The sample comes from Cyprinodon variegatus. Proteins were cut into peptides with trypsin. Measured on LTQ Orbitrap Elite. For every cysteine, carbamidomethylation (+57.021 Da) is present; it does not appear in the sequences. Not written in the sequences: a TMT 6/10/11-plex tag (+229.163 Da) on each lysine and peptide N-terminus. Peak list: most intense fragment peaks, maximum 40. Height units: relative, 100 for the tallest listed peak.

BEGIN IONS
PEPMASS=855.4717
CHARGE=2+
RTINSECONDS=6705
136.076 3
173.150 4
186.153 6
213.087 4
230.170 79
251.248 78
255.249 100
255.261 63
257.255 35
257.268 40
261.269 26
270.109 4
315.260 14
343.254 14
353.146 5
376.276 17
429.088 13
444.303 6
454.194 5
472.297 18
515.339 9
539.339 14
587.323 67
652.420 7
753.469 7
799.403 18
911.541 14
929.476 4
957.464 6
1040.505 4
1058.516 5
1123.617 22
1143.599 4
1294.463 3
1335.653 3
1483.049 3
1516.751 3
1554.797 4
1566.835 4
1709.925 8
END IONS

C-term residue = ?
Lysine, written K.

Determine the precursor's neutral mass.
Applying (m/z − 1.00728) × 2 yields 1708.929 Da.

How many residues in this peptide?
Length: 11 residues.

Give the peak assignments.
Y immonium = 136.076, tag ion = 230.170, int. PDG = 270.109, a1 = 315.260, b1 = 343.254, y1 = 376.276, a2 = 444.303, b2 = 472.297, y2 = 539.339, b3 = 587.323, y3 = 652.420, y4 = 753.469, b5 = 799.403, y6 = 911.541, a7 = 929.476, b7 = 957.464, b8-H2O = 1040.505, b8 = 1058.516, y8 = 1123.617, precursor = 1709.925

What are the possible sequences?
{"LEDPDGTTLYK": 0.99}

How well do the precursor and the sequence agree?
The calculated m/z comes out at 855.4717, for an error of 0.0 ppm.

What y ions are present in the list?
y1, y2, y3, y4, y6 and y8.